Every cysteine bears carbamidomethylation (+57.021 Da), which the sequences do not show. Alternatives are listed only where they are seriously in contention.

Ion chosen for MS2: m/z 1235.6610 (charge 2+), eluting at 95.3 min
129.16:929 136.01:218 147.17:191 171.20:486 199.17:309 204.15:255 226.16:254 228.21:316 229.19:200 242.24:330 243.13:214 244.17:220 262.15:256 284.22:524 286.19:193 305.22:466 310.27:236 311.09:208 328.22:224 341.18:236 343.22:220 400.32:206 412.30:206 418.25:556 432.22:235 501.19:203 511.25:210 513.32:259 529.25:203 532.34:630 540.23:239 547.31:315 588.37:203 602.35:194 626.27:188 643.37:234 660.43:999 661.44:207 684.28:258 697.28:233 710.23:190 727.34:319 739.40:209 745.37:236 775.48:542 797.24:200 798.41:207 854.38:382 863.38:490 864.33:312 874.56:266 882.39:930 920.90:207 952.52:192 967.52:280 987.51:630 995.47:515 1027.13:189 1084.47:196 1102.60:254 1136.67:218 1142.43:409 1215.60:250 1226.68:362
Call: VVSGGTEN[+0.9840]HLFLLDLVDKNLTGK - 98%
Mods: deamidation on N8
Elemental formula: C110H180N28O36
Monoisotopic mass: 2469.3115 Da
Precursor error: -1.6 ppm
Explained intensity: 62%
Measured neutral mass: 2469.307 Da
Peak identities: 129.16 = y1-H2O, 147.17 = y1, 171.20 = a2, 199.17 = b2, 204.15 = y2, 286.19 = b3, 305.22 = y3, 343.22 = b4, 400.32 = b5 or y4-H2O, 418.25 = y4, 501.19 = b6, 532.34 = y5, 602.35 = a7, 643.37 = y6-NH3, 660.43 = y6, 661.44 = y6 iso1, 727.34 = b8-H2O, 745.37 = b8, 775.48 = y7, 854.38 = a9, 863.38 = y15++, 874.56 = y8, 882.39 = b9, 967.52 = a10, 987.51 = y9, 995.47 = b10, 1027.13 = b19++ or y18-H2O++, 1102.60 = y10, 1136.67 = y21++, 1142.43 = b11, 1215.60 = y11, 1226.68 = precursor-H2O++

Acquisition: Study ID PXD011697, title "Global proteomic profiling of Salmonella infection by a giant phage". Recorded for this sample: organism: Salmonella enterica serovar Typhimurium; material: cells; medium: M9CA medium with glucose. Digestion protease: trypsin. The experiment used Orbitrap Fusion Lumos as its mass spectrometer. Fragment tolerance: 0.5 m/z.